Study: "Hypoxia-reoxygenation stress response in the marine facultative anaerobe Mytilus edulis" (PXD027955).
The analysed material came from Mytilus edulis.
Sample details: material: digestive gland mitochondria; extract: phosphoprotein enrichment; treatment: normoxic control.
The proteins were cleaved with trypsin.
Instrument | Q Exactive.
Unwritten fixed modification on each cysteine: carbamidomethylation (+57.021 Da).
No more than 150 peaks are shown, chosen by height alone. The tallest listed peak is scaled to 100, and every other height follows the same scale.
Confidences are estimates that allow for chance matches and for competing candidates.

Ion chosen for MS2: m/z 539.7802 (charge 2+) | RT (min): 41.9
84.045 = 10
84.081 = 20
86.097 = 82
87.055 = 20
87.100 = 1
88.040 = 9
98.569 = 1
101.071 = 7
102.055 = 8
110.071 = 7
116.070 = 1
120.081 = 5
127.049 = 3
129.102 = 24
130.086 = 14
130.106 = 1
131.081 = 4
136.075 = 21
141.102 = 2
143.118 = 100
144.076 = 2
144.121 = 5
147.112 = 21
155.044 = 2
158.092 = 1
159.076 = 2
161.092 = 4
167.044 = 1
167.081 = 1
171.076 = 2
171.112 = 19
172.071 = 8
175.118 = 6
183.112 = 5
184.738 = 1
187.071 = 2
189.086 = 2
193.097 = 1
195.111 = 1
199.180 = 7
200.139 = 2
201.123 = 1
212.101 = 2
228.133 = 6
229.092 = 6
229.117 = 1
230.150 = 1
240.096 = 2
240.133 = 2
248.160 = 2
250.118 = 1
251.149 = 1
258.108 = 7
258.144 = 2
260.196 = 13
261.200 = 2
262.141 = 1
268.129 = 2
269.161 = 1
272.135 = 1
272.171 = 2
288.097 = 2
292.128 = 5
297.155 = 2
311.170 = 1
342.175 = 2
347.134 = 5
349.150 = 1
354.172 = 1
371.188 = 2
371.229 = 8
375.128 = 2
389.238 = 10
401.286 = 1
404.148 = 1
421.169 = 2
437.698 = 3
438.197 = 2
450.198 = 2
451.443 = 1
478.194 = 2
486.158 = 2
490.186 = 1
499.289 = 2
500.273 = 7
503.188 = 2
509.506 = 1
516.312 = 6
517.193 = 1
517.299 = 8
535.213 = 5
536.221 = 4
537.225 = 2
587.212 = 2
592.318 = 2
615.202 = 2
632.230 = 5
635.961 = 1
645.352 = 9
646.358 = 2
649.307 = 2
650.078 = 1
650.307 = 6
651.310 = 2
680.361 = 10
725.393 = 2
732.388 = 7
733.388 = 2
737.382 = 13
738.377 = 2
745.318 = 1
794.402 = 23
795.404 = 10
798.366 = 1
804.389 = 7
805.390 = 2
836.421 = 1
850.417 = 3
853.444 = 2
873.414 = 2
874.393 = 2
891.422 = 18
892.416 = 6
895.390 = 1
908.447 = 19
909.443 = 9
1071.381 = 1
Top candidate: GLNGGYQEIK (prob. 0.99)
Formula: C47H75N13O16 | Explained intensity: 72% | Bonds covered: 8 of 9 | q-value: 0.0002 | Protein match: Mutator-like transposase domain-containing protein (MEDL_54247, A0A8S3U8D4) | Residues: 203-212 | Measured neutral mass: 1077.546 Da
Peak assignments: 147.112: y1, 260.196: y2, 389.238: y3, 517.299: y4, 680.361: y5, 737.382: y6, 794.402: y7, 908.447: y8, 171.112: b2, 342.175: b4, 129.102: y1-H2O, 130.086: y1-NH3, 371.229: y3-H2O, 499.289: y4-H2O, 500.273: y4-NH3, 891.422: y8-NH3, 268.129: b3-NH3, 143.118: a2, 144.076: internal-NG-CO, 172.071: internal-NG, 200.139: internal-LN-CO, 228.133: internal-LN, 229.092: internal-NGG, 240.096: internal-QE-H2O, 258.108: internal-QE, 292.128: internal-YQ, 349.150: internal-GYQ, 421.169: internal-YQE, 478.194: internal-GYQE, 84.045: immonium E-H2O, 84.081: immonium K-NH3, 86.097: immonium L/I, 87.055: immonium N, 101.071: immonium Q, 102.055: immonium E, 136.075: immonium Y, 87.100: immonium L/I M+1, 130.106: y1-H2O M+1, 144.121: a2 M+1, 261.200: y2 M+1, 795.404: y7 M+1, 909.443: y8 M+1